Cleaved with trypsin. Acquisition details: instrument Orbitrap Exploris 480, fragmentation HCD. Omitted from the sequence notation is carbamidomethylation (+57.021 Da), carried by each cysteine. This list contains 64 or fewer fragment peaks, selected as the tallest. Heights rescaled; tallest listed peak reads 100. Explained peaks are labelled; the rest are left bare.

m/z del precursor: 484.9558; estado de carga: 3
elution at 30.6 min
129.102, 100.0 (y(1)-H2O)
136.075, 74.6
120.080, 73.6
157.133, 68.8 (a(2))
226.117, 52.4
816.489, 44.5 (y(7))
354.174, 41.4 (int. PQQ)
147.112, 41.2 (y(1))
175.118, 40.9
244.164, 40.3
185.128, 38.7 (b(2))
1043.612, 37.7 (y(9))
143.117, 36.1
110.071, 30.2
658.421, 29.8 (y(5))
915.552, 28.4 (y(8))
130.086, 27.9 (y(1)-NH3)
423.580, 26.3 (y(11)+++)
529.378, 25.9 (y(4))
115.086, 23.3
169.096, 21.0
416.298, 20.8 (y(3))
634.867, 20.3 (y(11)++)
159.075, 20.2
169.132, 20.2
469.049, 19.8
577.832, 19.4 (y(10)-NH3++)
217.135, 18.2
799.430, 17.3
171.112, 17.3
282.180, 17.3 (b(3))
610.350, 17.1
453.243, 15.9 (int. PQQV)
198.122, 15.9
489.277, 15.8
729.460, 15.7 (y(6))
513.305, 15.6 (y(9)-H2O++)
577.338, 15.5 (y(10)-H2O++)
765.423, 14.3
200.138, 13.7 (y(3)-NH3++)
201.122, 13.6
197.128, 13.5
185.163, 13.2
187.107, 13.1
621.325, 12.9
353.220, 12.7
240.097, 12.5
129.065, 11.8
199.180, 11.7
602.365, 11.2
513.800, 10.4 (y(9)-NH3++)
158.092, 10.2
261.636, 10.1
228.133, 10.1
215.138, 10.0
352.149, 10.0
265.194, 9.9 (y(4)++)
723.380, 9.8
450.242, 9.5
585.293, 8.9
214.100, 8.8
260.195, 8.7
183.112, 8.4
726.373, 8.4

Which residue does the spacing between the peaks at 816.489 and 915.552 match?
With a residue mass of 99.068, valine (V) matches the gap of 99.063.

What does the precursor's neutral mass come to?
1451.846 Da; that is (m/z − 1.00728) times 3.

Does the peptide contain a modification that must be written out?
None.

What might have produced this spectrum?
LAPQQVSAEILRK (confidence 99%)